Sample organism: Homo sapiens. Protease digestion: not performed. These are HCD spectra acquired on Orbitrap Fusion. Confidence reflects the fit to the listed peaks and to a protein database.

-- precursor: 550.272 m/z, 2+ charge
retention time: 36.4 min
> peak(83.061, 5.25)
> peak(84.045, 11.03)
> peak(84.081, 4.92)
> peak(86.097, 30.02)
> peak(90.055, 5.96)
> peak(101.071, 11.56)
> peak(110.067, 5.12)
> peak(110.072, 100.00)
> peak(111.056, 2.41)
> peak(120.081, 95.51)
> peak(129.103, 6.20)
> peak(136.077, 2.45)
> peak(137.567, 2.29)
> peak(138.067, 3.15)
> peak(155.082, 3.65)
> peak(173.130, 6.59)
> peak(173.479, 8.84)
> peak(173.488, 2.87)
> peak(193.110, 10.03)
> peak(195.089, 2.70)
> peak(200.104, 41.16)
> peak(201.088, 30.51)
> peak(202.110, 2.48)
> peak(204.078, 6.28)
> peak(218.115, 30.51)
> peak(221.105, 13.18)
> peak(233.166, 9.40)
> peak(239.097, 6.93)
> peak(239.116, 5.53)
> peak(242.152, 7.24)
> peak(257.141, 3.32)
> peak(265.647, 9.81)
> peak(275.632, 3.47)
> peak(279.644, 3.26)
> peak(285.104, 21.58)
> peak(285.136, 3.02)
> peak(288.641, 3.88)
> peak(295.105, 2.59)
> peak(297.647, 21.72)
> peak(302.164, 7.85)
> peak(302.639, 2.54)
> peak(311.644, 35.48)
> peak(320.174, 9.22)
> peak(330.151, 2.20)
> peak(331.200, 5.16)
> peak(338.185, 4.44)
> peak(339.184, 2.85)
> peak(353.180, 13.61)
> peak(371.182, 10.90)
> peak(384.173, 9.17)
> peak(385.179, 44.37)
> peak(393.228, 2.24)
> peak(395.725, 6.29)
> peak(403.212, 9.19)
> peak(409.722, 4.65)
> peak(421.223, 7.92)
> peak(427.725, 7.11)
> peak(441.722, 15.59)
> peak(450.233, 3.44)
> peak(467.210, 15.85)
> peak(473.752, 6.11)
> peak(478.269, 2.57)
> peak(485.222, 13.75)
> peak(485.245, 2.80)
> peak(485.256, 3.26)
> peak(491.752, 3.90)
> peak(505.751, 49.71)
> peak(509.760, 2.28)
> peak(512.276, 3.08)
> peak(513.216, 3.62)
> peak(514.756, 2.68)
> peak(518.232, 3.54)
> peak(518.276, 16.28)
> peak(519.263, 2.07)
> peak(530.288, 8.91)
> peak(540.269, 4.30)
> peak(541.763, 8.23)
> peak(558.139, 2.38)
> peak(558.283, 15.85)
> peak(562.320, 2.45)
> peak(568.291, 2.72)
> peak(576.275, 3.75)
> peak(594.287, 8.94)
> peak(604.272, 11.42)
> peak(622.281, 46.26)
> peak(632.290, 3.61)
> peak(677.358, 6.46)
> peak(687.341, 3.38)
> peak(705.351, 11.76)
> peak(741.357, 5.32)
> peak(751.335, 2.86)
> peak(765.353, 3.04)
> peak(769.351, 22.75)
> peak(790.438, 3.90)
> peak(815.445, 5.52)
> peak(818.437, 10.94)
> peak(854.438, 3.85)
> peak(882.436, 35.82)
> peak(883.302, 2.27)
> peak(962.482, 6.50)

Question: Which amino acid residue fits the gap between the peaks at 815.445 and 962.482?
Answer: A gap of 147.037 fits methionine (M) with oxidation, residue mass 147.035.

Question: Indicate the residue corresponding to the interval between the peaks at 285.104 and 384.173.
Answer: The match is valine (V): gap 99.069, residue mass 99.068.

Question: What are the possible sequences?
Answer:
* HM[Oxidation]VTHFIQA | 99%

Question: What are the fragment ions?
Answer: 84.045 Q-NH3 immonium, 86.097 L/I immonium, 90.055 y1, 101.071 Q immonium, 110.072 H immonium, 120.081 F immonium, 200.104 y2-H2O, 201.088 y2-NH3, 218.115 y2, 221.105 b2-CH4SO, 239.116 int TH, 242.152 int IQ, 257.141 int HF-CO, 285.104 b2, 285.136 int HF, 302.639 b5-H2O++, 311.644 b5++, 320.174 b3-CH4SO, 331.200 y3, 338.185 int VTH, 384.173 b3, 385.179 b6++, 421.223 b4-CH4SO, 441.722 b7++, 467.210 b4-H2O, 478.269 y4, 485.222 b4, 485.256 int VTHF, 505.751 b8++, 518.276 p-CH4SO++, 541.763 p-NH3++, 558.283 b5-CH4SO, 594.287 a5, 604.272 b5-H2O, 622.281 b5, 705.351 b6-CH4SO, 741.357 a6, 751.335 b6-H2O, 769.351 b6, 815.445 y7, 818.437 b7-CH4SO, 854.438 a7, 882.436 b7, 962.482 y8

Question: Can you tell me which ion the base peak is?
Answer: At m/z 110.072: H immonium, corresponding to the immonium ion of histidine.

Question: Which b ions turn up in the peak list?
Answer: b2, b3, b4, b5, b6, b7 and b8.

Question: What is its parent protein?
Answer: Bax inhibitor 1 (TMBIM6, P55061), residues 48 to 56.

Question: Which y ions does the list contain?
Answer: y1, y2, y3, y4, y7 and y8.